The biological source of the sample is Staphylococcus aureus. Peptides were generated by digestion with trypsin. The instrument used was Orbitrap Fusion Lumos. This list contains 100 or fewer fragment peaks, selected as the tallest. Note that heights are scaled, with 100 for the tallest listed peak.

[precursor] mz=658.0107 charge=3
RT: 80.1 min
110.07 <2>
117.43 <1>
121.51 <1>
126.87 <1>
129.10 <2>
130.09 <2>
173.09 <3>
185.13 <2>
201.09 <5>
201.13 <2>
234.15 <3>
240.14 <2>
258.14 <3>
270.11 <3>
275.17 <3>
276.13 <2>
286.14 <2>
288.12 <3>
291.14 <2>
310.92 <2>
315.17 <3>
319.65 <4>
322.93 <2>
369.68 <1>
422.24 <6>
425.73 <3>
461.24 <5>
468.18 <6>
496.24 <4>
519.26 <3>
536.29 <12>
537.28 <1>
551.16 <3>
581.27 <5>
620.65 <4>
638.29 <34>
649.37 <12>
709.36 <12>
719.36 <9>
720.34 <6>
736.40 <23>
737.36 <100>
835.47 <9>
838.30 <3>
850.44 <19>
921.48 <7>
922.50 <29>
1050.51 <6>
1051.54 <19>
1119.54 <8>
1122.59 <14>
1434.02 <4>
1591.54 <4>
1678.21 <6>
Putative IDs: {"HSENLGVIAESVSLNFQK": 0.99}
Error: +2.1 ppm
Matched intensity: 90%
Bonds covered: 13 of 17
Neutral mass: 1971.010 Da
Peptide ends: one end was not made by the enzyme
Order taken from the database: H1-N4, Q17-K18
Fragment ions:
110.07: Imm-H
129.10: y1-H2O+
130.09: y1-NH3+
173.09: int. AE-CO
185.13: int. IA
201.09: int. AE
201.13: int. SL
258.14: y2-NH3+
270.11: int. AES-H2O
275.17: y2+
276.13: int. FQ
288.12: int. AES
291.14: b5++
315.17: int. SLN
319.65: b6++
422.24: y3+
425.73: b8++
461.24: b9++
468.18: b4+
519.26: y4-NH3+
536.29: y4+
581.27: b5+
638.29: b6+
649.37: y5+
709.36: a7+
719.36: b7-H2O+
720.34: b7-NH3+
736.40: y6+
737.36: b7+
835.47: y7+
850.44: b8+
921.48: b9+
922.50: y8+
1050.51: b10+
1051.54: y9+
1119.54: b11-H2O+
1122.59: y10+